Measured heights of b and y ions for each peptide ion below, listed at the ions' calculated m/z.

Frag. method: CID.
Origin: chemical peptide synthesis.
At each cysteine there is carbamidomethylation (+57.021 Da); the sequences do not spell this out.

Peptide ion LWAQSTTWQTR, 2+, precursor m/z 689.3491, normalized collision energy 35
276.167 8 y2
300.171 38 b2
371.208 13 b3
404.225 19 y3
440.220 1 y7(2+)
499.266 14 b4
504.249 2 y8(2+)
539.767 10 y9(2+)
586.298 8 b5
590.305 31 y4
632.807 11 y10(2+)
788.394 6 b7
792.400 35 y6
879.432 64 y7
974.473 7 b8
1007.490 40 y8
1078.528 100 y9
1102.532 8 b9
1203.579 5 b10

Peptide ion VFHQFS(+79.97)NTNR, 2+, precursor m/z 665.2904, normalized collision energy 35
247.144 1 b2
289.162 3 y2
336.129 4 y5(2+)
384.203 33 b3
390.210 6 y3
413.668 1 b6(2+)
473.693 4 y7(2+)
504.252 14 y4
512.262 22 b4
521.213 4 b8(2+)
542.222 100 y8(2+)
578.235 4 b9(2+)
659.330 13 b5
818.319 11 y6
940.371 2 b7
946.378 4 y7
1041.419 1 b8
1083.437 5 y8
1155.462 3 b9

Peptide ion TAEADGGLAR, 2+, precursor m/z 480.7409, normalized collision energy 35
173.092 40 b2
175.119 11 y1
246.156 19 y2
294.659 2 y6(2+)
302.135 21 b3
359.240 6 y3
373.172 20 b4
394.698 23 y8(2+)
416.262 17 y4
430.217 11 y9(2+)
473.283 37 y5
488.199 7 b5
545.220 5 b6
588.310 44 y6
602.242 3 b7
659.347 63 y7
715.326 7 b8
786.363 7 b9
788.390 100 y8
859.427 2 y9

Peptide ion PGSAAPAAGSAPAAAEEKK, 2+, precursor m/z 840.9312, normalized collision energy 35
242.114 2 b3
275.208 2 y2
313.151 5 b4
384.188 21 b5
404.250 4 y3
481.241 4 b6
501.267 2 y10(2+)
533.293 5 y4
552.278 6 b7
565.296 2 y12(2+)
604.330 6 y5
623.315 12 b8
649.341 30 y14(2+)
675.367 7 y6
680.336 2 b9
684.859 20 y15(2+)
720.378 4 y16(2+)
746.404 1 y7
763.894 5 y17(2+)
767.368 11 b10
792.405 11 y18(2+)
843.457 2 y8
914.494 12 y9
935.458 2 b12
1001.526 10 y10
1006.495 4 b13
1058.548 43 y11
1077.532 6 b14
1129.585 15 y12
1148.569 5 b15
1200.622 5 y13
1277.612 9 b16
1297.675 100 y14
1368.712 9 y15
1406.655 11 b17
1534.750 7 b18

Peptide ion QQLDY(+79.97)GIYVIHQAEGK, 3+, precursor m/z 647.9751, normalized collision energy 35
204.134 6 y2
257.124 4 b2
333.177 1 y3
335.169 6 y6(2+)
391.711 7 y7(2+)
404.214 4 y4
441.246 16 y8(2+)
485.235 1 b4
522.777 25 y9(2+)
532.273 6 y5
579.319 5 y10(2+)
607.830 51 y11(2+)
669.331 13 y6
705.826 14 b11(2+)
728.265 1 b5
729.345 37 y12(2+)
769.856 1 b12(2+)
782.416 9 y7
785.287 2 b6
786.858 100 y13(2+)
805.374 1 b13(2+)
843.400 31 y14(2+)
869.895 3 b14(2+)
881.484 11 y8
898.371 6 b7
907.430 2 y15(2+)
1044.547 7 y9
1061.434 1 b8
1157.631 4 y10

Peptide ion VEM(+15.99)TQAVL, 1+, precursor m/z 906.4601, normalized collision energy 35
376.154 2 b3
477.201 2 b4
531.314 2 y5
605.260 11 b5
676.297 33 b6
678.349 3 y6
775.365 100 b7

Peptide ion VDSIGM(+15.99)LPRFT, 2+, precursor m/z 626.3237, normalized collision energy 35
215.103 5 b2
267.134 3 y2
302.135 7 b3
415.219 4 b4
419.218 3 y7(2+)
423.235 7 y3
472.240 3 b5
475.760 4 y8(2+)
493.260 3 b9(2+)
519.276 35 y9(2+)
520.288 100 y4
566.795 25 b10(2+)
576.790 5 y10(2+)
619.276 4 b6
633.372 24 y5
732.360 34 b7
780.407 13 y6
829.412 2 b8
837.429 74 y7
950.513 8 y8
985.514 8 b9
1037.545 9 y9
1152.572 1 y10

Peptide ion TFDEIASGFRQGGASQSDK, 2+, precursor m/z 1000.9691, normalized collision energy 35
349.172 13 y3
364.150 6 b3
477.230 3 y4
493.193 12 b4
564.262 17 y5
590.789 2 y11(2+)
606.277 3 b5
619.300 3 y12(2+)
635.299 2 y6
662.816 8 y13(2+)
677.314 3 b6
692.321 9 y7
698.334 17 y14(2+)
719.341 3 b14(2+)
749.342 18 y8
754.876 39 y15(2+)
762.857 3 b15(2+)
764.346 1 b7
819.398 100 y16(2+)
821.368 4 b8
826.887 2 b16(2+)
870.403 1 b17(2+)
877.401 36 y9
927.916 5 b18(2+)
950.445 8 y18(2+)
968.436 2 b9
1033.502 21 y10
1124.537 22 b10
1180.571 13 y11
1237.592 40 y12
1252.596 16 b11
1309.617 12 b12
1324.624 49 y13
1366.639 7 b13
1395.661 44 y14
1437.676 22 b14
1508.745 6 y15
1524.708 12 b15
1652.766 16 b16
1739.798 6 b17
1752.815 3 y17
1854.825 14 b18

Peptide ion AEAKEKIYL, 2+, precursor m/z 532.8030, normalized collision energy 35
200.613 4 b4(2+)
201.087 14 b2
272.124 3 b3
295.165 31 y2
329.182 4 b6(2+)
385.724 2 b7(2+)
397.245 2 y6(2+)
400.219 2 b4
408.249 2 y3
432.763 100 y7(2+)
467.256 46 b8(2+)
497.284 9 y8(2+)
657.357 9 b6
665.387 14 y5
770.441 37 b7
793.482 8 y6
864.519 18 y7
933.504 8 b8